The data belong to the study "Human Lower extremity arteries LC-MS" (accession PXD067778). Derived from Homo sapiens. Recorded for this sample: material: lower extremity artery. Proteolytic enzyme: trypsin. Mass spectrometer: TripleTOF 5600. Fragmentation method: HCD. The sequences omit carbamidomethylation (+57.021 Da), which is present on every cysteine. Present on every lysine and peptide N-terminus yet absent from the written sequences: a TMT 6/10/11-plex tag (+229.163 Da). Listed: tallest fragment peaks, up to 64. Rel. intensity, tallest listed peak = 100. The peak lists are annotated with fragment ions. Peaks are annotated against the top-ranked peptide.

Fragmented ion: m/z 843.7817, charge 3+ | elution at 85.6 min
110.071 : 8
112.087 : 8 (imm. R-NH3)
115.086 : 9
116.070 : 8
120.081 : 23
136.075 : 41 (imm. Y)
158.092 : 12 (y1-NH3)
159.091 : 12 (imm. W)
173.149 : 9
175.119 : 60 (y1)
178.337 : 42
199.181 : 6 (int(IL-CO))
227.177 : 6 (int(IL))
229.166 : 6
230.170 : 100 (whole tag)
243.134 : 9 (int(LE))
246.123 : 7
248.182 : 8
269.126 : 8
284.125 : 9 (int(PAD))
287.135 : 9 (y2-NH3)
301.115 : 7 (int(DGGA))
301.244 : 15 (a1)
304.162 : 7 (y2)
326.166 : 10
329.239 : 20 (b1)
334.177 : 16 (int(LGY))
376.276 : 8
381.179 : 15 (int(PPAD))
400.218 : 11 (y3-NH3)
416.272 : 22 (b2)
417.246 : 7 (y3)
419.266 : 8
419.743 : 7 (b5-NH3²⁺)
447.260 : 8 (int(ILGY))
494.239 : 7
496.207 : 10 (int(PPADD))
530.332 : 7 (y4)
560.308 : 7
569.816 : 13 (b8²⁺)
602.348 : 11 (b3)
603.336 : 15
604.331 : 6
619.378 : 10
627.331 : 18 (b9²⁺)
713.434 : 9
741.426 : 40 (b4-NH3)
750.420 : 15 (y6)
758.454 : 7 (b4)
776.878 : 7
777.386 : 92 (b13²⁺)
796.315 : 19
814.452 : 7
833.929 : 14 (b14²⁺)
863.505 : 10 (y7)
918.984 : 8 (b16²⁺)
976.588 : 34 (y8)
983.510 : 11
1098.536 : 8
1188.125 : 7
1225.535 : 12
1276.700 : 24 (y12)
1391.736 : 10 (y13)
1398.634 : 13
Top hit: VSWRPPADDGGADILGYILER
Est. probability: 0.99
Next best: none
Modifications: only the fixed ones; Chemical formula: C111[13C]4H178N29[15N]O34; Theoretical neutral mass: 2528.3226 Da; Matched intensity: 71%; Cleavages seen: 14 of 20; Protein's organism: Homo sapiens; Precursor neutral mass: 2528.323 Da; Residues the ladder does not order: P5-D8, G10-D13